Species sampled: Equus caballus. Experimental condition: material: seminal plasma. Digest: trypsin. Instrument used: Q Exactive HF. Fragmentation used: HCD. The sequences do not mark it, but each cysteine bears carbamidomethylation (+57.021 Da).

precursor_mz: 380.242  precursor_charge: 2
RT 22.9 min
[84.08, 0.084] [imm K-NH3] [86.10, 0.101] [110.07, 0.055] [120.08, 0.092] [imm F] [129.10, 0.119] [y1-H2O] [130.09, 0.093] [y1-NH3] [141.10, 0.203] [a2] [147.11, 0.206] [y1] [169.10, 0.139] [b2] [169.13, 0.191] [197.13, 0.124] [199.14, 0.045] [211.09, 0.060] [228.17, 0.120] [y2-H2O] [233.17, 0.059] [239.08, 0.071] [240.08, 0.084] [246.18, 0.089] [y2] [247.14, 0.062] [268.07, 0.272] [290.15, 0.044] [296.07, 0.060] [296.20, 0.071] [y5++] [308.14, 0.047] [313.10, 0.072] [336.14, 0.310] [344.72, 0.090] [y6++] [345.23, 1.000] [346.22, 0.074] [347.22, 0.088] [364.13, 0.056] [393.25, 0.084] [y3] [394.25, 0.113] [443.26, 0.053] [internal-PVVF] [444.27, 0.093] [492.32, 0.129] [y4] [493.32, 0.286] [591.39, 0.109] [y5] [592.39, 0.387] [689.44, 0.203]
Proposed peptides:
  APVVFVK - secure
Modified residues: none
Calculated mass: 758.4691 Da
Intensity explained: 30%
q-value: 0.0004
Measured neutral mass: 758.469 Da